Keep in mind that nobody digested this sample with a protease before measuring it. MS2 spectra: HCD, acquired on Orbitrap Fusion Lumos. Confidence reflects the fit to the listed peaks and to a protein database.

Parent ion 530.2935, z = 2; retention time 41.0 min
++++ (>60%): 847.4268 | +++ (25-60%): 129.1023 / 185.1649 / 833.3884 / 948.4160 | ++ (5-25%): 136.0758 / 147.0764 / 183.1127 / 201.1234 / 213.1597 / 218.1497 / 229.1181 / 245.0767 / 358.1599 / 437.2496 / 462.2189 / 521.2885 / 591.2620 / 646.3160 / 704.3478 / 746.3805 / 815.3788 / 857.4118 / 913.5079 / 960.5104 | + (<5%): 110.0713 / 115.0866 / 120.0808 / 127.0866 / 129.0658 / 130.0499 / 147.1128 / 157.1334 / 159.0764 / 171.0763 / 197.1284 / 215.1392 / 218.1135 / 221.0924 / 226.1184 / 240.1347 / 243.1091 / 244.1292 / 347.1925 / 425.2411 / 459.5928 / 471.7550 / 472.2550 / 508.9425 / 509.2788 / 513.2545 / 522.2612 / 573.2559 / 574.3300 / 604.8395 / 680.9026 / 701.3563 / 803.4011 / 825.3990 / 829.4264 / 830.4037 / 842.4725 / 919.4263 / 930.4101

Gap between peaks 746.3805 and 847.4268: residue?
Delta = 101.0463; match: threonine (T) (residue mass 101.0477).

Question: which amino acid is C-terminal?
Glutamine (Q).

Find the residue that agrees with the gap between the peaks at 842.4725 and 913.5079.
The peaks are 71.0354 apart, matching alanine (A) with residue mass 71.0371.

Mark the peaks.
147.0764,y1
218.1135,y2
574.3300,y5
746.3805,y7
847.4268,y8
960.5104,y9
213.1597,b2
842.4725,b8
913.5079,b9
129.0658,y1-H2O
130.0499,y1-NH3
830.4037,y8-NH3
471.7550,y9-H2O++
185.1649,a2
521.2885,precursor-H2O++
159.0764,int TG
183.1127,int IS-H2O
197.1284,int LT-H2O
201.1234,int IS
215.1392,int LT
472.2550,int DRIS

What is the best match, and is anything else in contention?
- VLTGDRISAQ (confidence 99%)
Probably co-isolated: LDELEDEAK (2+, m/z 531.25): y1 147.1128, y2 218.1497, b2 229.1181, y3 347.1925, b3 358.1599, y4 462.2189, y5 591.2620, y6 704.3478, y7 833.3884, y8 948.4160